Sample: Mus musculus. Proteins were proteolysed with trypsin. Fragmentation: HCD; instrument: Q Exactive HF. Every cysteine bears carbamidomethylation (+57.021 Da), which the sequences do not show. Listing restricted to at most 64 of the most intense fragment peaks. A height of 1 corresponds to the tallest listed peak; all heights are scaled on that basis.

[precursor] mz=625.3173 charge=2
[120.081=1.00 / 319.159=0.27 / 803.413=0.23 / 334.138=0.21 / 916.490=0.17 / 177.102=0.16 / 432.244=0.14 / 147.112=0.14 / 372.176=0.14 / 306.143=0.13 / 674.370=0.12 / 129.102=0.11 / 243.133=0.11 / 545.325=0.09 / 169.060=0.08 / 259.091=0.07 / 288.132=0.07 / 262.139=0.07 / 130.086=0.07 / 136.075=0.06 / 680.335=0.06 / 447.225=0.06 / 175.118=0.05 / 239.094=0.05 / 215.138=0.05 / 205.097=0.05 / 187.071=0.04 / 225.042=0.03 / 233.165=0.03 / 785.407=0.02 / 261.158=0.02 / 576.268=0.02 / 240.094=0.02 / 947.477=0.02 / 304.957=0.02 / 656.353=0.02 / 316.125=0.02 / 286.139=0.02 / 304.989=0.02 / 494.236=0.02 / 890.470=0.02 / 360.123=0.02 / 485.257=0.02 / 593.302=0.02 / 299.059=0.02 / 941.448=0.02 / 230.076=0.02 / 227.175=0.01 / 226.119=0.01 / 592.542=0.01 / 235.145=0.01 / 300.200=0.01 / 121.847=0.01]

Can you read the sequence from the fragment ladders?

The precursor ion at m/z 625.3173 carries charge 2+, so its neutral mass is 1248.620 Da.

y ions: C-terminus first, starting mass water plus a proton (19.018):
y1 147.112: +128.094 = K
y2 262.139: +115.027 = D
y3 319.159: +57.020 = G
y4 432.244: +113.085 = L/I
y5 545.325: +113.081 = L/I
y6 674.370: +129.045 = E
y7 803.413: +129.043 = E
y8 916.490: +113.077 = L/I
Going from the last y ion to the whole peptide (MH+): 333.14 = possibly F + W (order not shown)

b-ion ladder, read starting at the N-terminus, from a single proton (1.007):
b? 187.071: +186.064 = possibly W, or A + D, or E + G (order not shown)
b? 334.138: +147.067 = F
b? 447.225: +113.087 = L/I
b? 576.268: +129.043 = E

These singly charged ions give only part of the sequence: <gap 186.064>FLEELLGDK. L is written for L/I.

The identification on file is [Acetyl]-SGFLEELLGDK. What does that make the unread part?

186.064: [Acetyl]-SG, 186.064 by calculation
Calculated mass 1248.624 Da; observed 1248.620 Da.

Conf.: 99%
Explained peaks: imm(F) = 120.081, y1-H2O = 129.102, y1-NH3 = 130.086, y1 = 147.112, b2-H2O = 169.060, internal-GF-CO = 177.102, b2 = 187.071, internal-GF = 205.097, internal-LE-CO = 215.138, internal-LL = 227.175, internal-FL-CO = 233.165, internal-LE = 243.133, internal-EE = 259.091, internal-FL = 261.158, y2 = 262.139, internal-LGD = 286.139, a3 = 306.143, b3-H2O = 316.125, y3 = 319.159, b3 = 334.138, internal-LEE = 372.176, y4 = 432.244, b4 = 447.225, internal-LEEL = 485.257, y5 = 545.325, b5 = 576.268, y6-H2O = 656.353, y6 = 674.370, y7-H2O = 785.407, y7 = 803.413, y8 = 916.490